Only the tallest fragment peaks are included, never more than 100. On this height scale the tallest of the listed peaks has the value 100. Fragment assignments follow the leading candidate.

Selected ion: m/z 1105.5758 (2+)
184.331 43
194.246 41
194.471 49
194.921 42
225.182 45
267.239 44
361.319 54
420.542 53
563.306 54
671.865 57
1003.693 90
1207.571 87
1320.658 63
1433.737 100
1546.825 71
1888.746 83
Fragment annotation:
m/z 563.306: y5
m/z 1207.571: y11
m/z 1320.658: y12
m/z 1433.737: y13
m/z 1546.825: y14
Best hit: SALSYAALILADSEIEISSEK
Assignment confidence: 90%
Other contenders: -
Modified residues: none
Explained intensity: 38%
Precursor neutral mass: 2209.137 Da
Peptide ends: one end was not made by the enzyme

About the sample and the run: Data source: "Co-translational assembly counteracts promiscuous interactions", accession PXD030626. The sample comes from Saccharomyces cerevisiae. Conditions of this sample: material: affinity pull-down eluate. Enzyme used for proteolysis: trypsin. Mass spectrometer: Orbitrap Fusion Lumos. The software merged each recognised isotope cluster into one peak at charge 1.